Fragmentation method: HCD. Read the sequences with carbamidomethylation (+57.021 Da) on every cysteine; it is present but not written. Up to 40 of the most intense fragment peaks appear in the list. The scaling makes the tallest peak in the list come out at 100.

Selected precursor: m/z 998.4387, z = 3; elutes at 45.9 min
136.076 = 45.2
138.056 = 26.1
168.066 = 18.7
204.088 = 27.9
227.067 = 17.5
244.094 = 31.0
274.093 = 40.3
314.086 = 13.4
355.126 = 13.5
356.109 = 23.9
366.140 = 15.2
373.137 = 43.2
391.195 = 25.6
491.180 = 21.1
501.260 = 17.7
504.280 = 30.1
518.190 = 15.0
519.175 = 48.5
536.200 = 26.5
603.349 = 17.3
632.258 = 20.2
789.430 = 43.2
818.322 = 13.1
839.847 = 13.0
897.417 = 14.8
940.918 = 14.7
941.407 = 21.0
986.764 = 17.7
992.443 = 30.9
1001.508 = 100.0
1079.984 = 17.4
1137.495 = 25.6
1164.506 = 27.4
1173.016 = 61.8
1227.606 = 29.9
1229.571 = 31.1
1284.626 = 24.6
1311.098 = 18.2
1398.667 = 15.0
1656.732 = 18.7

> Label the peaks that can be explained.
y3 +SER at 391.195 | y4 +L at 504.280 | y5 +V at 603.349 | y6 +W at 789.430 | y8 +PD at 1001.508 | y8++ at 501.260 | y10 +PE at 1227.606 | y11 +G at 1284.626 | y12 +N at 1398.667 | y15++ +HEE at 897.417 | y18++ +MFS at 1079.984 | y19++ +D at 1137.495 | y20++ +A at 1173.016 | y22++ +YI at 1311.098 | b2 +QD at 244.094 | b3 +E at 373.137 | b4 +Y at 536.200 | y20-NH3++ at 1164.506 | b2-NH3 at 227.067 | b3-H2O at 355.126 | b3-NH3 at 356.109 | b4-H2O at 518.190 | b4-NH3 at 519.175 | b5-NH3 at 632.258 | b7-NH3 at 818.322 | precursor-H2O+++ at 992.443 | imm. Y at 136.076

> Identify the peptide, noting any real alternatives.
QDEYIADMFSHEENGPEPDWVLSER
How sure: 99%

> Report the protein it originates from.
Reticulocalbin-1 (RCN1, Q15293), residues 225 to 249.

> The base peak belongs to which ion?
The ion y8 gives the peak at m/z 1001.508; it corresponds to the last 8 residues (PDWVLSER), charge 1+.

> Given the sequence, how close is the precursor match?
The theoretical value, m/z 998.4347, yields a relative error of +4.1 ppm.